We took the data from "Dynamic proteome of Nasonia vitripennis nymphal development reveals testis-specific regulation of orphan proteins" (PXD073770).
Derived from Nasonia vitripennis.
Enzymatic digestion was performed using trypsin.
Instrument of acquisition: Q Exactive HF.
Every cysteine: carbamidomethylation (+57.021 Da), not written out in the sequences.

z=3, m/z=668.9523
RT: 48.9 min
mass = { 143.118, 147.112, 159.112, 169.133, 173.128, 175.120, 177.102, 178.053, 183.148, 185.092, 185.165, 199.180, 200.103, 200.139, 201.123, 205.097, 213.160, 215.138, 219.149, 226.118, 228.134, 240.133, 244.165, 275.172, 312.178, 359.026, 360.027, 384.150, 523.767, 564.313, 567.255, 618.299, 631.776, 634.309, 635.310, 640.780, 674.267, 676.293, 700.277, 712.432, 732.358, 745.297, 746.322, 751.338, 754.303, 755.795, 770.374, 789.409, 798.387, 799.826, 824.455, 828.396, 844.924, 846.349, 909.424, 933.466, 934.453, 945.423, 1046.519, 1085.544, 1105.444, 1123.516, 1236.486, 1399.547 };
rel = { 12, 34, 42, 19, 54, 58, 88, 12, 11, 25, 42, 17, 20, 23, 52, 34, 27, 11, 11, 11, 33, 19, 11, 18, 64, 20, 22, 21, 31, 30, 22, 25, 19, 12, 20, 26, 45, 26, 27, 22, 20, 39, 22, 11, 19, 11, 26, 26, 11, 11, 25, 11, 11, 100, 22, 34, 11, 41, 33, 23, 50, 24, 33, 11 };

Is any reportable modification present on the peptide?
Modifications to report: none.

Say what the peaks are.
175.120: y1
312.178: y2
674.267: y5
745.297: y6
846.349: y7
945.423: y8
1105.444: y9
1236.486: y10
1399.547: y11
700.277: y11++
799.826: y13++
205.097: b2
755.795: y12-NH3++
751.338: b7-H2O
177.102: a2

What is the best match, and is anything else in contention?
GFTTAQYMCVTASCDHR, secure, 99%

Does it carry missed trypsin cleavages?
Missed cleavages: none.

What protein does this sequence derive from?
Tyr recombinase domain-containing protein (100122952, A0A7M7HH37), residues 562 to 578.

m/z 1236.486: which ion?
m/z 1236.486 is y10: the last 10 residues (MCVTASCDHR), charge 1+.

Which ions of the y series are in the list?
y1, y2, y5, y6, y7, y8, y9, y10, y11 and y13.